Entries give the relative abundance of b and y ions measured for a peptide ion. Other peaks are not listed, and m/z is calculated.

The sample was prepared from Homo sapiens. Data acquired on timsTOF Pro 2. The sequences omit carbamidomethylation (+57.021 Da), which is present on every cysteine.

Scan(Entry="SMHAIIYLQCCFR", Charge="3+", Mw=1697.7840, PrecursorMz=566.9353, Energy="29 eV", MZ=[322.187,356.139,385.657,427.176,442.199,482.218,540.260,642.249,653.344,770.307,816.407,883.391,929.491,1046.455], intensity=[50.0,23.1,46.1,76.9,92.3,100.0,19.2,80.8,65.4,100.0,86.5,53.9,23.1,46.1], assignment=["y2","b3","y5++","b4","y6++","y3","b5","y4","b6","y5","b7","y6","b8","y7"])

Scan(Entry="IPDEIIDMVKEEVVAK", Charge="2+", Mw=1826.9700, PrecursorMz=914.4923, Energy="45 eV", MZ=[218.150,317.218,326.171,416.287,455.214,545.329,568.298,674.372,681.382,796.409,802.467,901.535,927.449,1026.518,1032.576,1147.603,1154.613,1260.687,1283.655,1373.771,1412.698,1502.813,1610.835,1617.840,1681.872], intensity=[29.6,31.3,4.8,5.2,100.0,22.2,80.4,25.7,17.4,13.0,27.4,20.0,5.2,15.2,22.2,23.5,4.3,20.9,4.3,37.4,4.3,21.3,4.3,4.3,4.3], assignment=["y2","y3","b3","y4","b4","y5","b5","y6","b6","b7","y7","y8","b8","b9","y9","y10","b10","y11","b11","y12","b12","y13","b14","y14","b15"])

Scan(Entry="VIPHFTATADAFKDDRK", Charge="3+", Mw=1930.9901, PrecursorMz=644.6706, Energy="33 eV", MZ=[303.214,404.719,418.241,440.238,447.271,527.272,533.268,533.270,583.794,619.312,636.325,661.363,669.836,743.370,808.431,811.900,860.426,879.468,1065.532,1124.573,1166.580,1237.617,1338.665], intensity=[25.8,11.8,60.2,31.2,12.9,11.8,69.9,44.1,48.4,39.8,100.0,72.0,53.8,54.8,44.1,30.1,53.8,28.0,35.5,58.1,14.0,23.7,36.5], assignment=["y2","y6++","y3","y7++","b4","b10++","y4","y9++","y10++","y11++","b12++","y5","y12++","y13++","y6","y14++","y15++","y7","y9","b11","y10","y11","y12"])

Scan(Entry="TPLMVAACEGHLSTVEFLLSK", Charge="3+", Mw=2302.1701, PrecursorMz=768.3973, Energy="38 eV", MZ=[199.108,234.145,312.192,347.229,443.232,460.313,512.290,542.301,584.268,607.381,613.338,637.361,665.872,684.326,684.375,734.850,736.424,810.409,835.492,844.406,845.927,848.905,881.446,930.980,936.540,996.500,1023.572,1030.470,1053.042,1136.656,1273.715,1330.737,1459.779,1690.847], intensity=[15.5,24.2,100.0,19.8,14.5,4.8,4.8,13.0,20.8,21.7,41.1,43.5,21.7,22.2,26.1,15.9,9.7,26.1,4.8,15.9,12.1,27.5,47.3,22.7,6.8,4.8,21.7,15.5,41.6,4.8,4.8,6.3,18.8,39.6], assignment=["b2","y2","b3","y3","b4","y4","y9++","b5","b11++","y5","b6","y11++","y12++","b13++","b7","b14++","y6","y14++","y7","b8","y15++","b16++","y16++","y17++","y8","y18++","y9","b10","y19++","y10","y11","y12","y13","y15"])

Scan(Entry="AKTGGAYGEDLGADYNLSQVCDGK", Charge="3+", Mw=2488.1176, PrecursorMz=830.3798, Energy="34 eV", MZ=[204.134,319.161,353.663,453.721,479.192,486.267,510.743,532.256,560.767,578.260,592.274,596.286,649.330,653.799,706.319,713.817,735.331,770.359,792.352,793.351,835.394,848.894,892.394,892.410,906.435,920.905,950.421,1002.436,1005.974,1020.478,1063.505,1120.527,1145.500,1183.541,1191.564,1298.568,1306.591,1369.605,1469.654,1583.697,1696.781], intensity=[86.3,46.0,33.1,39.6,75.5,25.9,55.4,69.8,54.7,73.4,41.7,32.4,43.9,71.9,33.8,74.8,22.3,28.8,84.9,100.0,34.5,44.6,44.6,39.6,42.5,7.9,31.7,8.6,27.3,81.3,9.4,25.2,22.3,16.6,19.4,23.7,8.6,21.6,15.1,7.2,7.2], assignment=["y2","y3","y6++","y8++","y4","b6","y9++","b11++","b12++","y5","y10++","b13++","b7","b14++","y6","y13++","b15++","y14++","b16++","y7","b9","b17++","y16++","b18++","y8","y17++","b10","y18++","b20++","y9","b11","b12","y22++","y10","b13","y11","b14","y12","b15","b16","b17"])

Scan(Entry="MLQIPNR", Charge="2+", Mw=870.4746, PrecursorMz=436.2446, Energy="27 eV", MZ=[245.132,289.162,373.190,386.215,486.274,499.299,627.357,740.441], intensity=[7.1,35.1,33.3,100.0,6.0,29.2,69.6,36.3], assignment=["b2","y2","b3","y3","b4","y4","y5","y6"])

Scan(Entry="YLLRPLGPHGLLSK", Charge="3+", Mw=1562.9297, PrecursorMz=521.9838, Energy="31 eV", MZ=[234.145,277.155,347.229,390.239,455.779,460.313,517.334,524.309,546.340,552.819,587.856,609.361,643.393,644.398,654.393,665.903,700.940,709.419,751.446,756.477,808.468,813.498,910.551,1018.604,1047.610], intensity=[50.0,86.9,65.8,17.1,82.9,35.5,67.1,61.9,30.3,100.0,81.6,63.1,71.0,31.6,98.7,43.4,48.7,35.5,13.2,29.0,68.4,84.2,27.6,36.8,13.2], assignment=["y2","b2","y3","b3","b8++","y4","y5","b9++","b4","b10++","y11++","b11++","b5","y12++","y6","b12++","y13++","b13++","y7","b6","y8","b7","b8","y10","b9"])

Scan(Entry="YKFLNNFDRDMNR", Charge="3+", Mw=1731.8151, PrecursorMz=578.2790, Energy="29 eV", MZ=[292.166,346.169,420.202,439.234,534.238,535.229,591.259,647.802,691.330,721.336,722.838,785.383,927.472], intensity=[35.7,21.6,6.0,6.5,23.6,19.6,34.7,30.7,11.1,100.0,36.2,29.6,5.0], assignment=["b2","y5++","y3","b3","y8++","y4","y9++","y10++","y5","y11++","b11++","y12++","b7"])

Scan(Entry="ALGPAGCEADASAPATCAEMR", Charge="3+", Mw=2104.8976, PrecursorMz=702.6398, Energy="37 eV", MZ=[306.159,410.240,435.202,468.207,506.239,582.760,627.292,666.270,756.334,767.317,827.372,838.355,935.407,942.399,1013.436], intensity=[85.5,17.1,84.2,88.1,14.5,100.0,14.5,51.3,14.5,31.6,79.0,60.5,65.8,38.2,86.9], assignment=["y2","b5","y3","y8++","y4","y11++","b7","y5","b8","y6","b9","y7","y8","b10","b11"])